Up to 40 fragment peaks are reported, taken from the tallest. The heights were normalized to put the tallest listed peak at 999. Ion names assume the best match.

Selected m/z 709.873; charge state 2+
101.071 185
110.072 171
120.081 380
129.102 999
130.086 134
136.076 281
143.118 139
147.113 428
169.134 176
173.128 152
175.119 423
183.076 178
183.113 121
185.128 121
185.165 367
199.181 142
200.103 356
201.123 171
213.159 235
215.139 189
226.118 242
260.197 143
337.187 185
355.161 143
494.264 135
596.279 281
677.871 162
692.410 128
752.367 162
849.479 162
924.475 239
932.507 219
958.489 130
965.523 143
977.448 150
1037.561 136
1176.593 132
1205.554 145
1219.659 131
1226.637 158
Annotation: y1 = 147.113, y2 = 260.197, y4 = 494.264, y8 = 958.489, y10 = 1176.593, y1-H2O = 129.102, y1-NH3 = 130.086, y9-CH4SO = 965.523, y11-CH4SO = 1226.637, b2-NH3 = 226.118, prec-CH4SO++ = 677.871, F immonium = 120.081, Y immonium = 136.076
Top candidate: KNFATSLYSM[Oxidation]IK 90%
Calculated mass: 1417.7275 Da | Share of listed intensity explained: 40% | Bonds covered: 5 of 11 | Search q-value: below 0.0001 | Protein's organism: Homo sapiens | Precursor neutral mass: 1417.731 Da | Residues the ladder does not order: K1-N2, F3-A4, T5-Y8, S9-M10

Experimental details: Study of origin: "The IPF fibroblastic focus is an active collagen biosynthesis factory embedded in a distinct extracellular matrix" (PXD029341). Organism(s): Homo sapiens. Conditions of this sample: material: lung tissue, laser capture microdissected; clinical group: non-fibrotic control. The digesting enzyme was trypsin. Note that the data were acquired on Q Exactive HF with HCD fragmentation.